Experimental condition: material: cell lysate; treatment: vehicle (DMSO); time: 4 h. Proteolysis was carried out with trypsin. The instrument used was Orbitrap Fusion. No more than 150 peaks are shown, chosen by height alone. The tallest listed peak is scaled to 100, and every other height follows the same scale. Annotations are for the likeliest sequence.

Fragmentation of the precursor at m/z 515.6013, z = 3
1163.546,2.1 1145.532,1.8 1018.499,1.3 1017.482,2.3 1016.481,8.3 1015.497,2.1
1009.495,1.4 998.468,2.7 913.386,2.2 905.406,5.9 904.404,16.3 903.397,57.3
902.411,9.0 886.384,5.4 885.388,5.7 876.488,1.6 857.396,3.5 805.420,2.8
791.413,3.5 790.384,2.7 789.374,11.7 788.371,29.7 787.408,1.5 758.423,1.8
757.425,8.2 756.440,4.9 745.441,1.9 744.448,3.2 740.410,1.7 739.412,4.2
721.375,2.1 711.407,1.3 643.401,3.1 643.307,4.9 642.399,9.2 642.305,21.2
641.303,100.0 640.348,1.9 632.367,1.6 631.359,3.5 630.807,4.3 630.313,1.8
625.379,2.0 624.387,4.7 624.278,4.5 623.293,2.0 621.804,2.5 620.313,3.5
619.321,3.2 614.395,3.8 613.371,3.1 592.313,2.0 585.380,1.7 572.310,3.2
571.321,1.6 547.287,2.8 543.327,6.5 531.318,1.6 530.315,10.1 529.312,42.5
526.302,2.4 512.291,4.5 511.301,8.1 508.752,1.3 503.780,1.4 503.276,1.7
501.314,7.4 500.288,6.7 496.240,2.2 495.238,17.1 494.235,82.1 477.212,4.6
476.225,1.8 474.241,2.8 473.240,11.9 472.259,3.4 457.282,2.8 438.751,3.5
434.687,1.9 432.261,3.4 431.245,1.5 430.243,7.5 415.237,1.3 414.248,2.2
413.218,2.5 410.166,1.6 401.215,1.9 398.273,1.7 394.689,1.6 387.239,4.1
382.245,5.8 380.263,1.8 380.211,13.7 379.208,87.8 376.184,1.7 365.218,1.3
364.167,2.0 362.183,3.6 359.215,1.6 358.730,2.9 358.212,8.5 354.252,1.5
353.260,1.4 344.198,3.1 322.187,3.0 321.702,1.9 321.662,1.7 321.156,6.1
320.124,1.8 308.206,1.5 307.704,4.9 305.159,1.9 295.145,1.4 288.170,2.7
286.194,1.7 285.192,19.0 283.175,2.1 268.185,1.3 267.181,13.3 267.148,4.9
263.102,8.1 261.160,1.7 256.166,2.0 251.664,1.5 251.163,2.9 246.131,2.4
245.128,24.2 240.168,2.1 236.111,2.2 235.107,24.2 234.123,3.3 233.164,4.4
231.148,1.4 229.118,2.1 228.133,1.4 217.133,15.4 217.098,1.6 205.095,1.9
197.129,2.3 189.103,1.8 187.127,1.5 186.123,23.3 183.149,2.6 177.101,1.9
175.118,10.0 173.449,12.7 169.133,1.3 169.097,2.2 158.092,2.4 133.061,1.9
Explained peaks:
- 175.118: y1 +R
- 322.187: y2 +F
- 379.208: y3 +G
- 494.235: y4 +D
- 641.303: y5 +F
- 321.156: y5²⁺
- 788.371: y6 +F
- 394.689: y6²⁺
- 903.397: y7 +N(deam)
- 1016.481: y8 +I
- 1163.546: y9 +F
- 630.807: y10²⁺ +P
- 186.123: b2 +GK
- 285.192: b3 +V
- 382.245: b4 +P
- 529.312: b5 +F
- 642.399: b6 +I
- 321.702: b6²⁺
- 757.425: b7 +N(deam)
- 158.092: y1-NH3
- 305.159: y2-NH3
- 362.183: y3-NH3
- 476.225: y4-H2O
- 477.212: y4-NH3
- 623.293: y5-H2O
- 624.278: y5-NH3
- 885.388: y7-H2O
- 998.468: y8-H2O
- 1145.532: y9-H2O
- 621.804: y10-H2O²⁺
- 169.097: b2-NH3
- 267.181: b3-H2O
- 365.218: b4-NH3
- 511.301: b5-H2O
- 512.291: b5-NH3
- 624.387: b6-H2O
- 739.412: b7-H2O
- 354.252: a4
- 501.314: a5
- 169.133: VP-CO internal
- 177.101: GF-CO internal
- 197.129: VP internal
- 205.095: GF internal
- 217.133: PF-CO internal
- 229.118: IN(deam) internal
- 233.164: FI-CO internal
- 235.107: N(deam)F-CO internal
- 245.128: PF internal
- 261.160: FI internal
- 263.102: N(deam)F internal
- 267.148: FF-CO internal
- 295.145: FF internal
- 320.124: FDG internal
- 344.198: VPF internal
- 358.212: PFI internal
- 376.184: FIN(deam) internal
- 457.282: VPFI internal
- 473.240: PFIN(deam) internal
- 187.127: b2 isotope
- 236.111: N(deam)F-CO internal isotope
- 246.131: PF internal isotope
- 268.185: b3-H2O isotope
- 286.194: b3 isotope
- 359.215: PFI internal isotope
- 380.211: y3 isotope
- 474.241: PFIN(deam) internal isotope
- 495.238: y4 isotope
- 496.240: y4 2nd isotope
- 530.315: b5 isotope
- 531.318: b5 2nd isotope
- 642.305: y5 isotope
- 643.307: y5 2nd isotope
- 643.401: b6 isotope
- 740.410: b7-H2O isotope
- 758.423: b7 isotope
- 789.374: y6 isotope
- 790.384: y6 2nd isotope
- 886.384: y7-H2O isotope
- 904.404: y7 isotope
- 905.406: y7 2nd isotope
- 1017.482: y8 isotope
ID: GKVPFIN(deam)FFDGFR
Confidence: high, 99%
Chemical formula: C76H105N17O18; Calculated monoisotopic mass: 1543.7824 Da; Precursor error: -0.2 ppm; Intensity explained: 82%; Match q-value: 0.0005; Measured neutral mass: 1543.782 Da; Order not fixed by the main ion series: G1-K2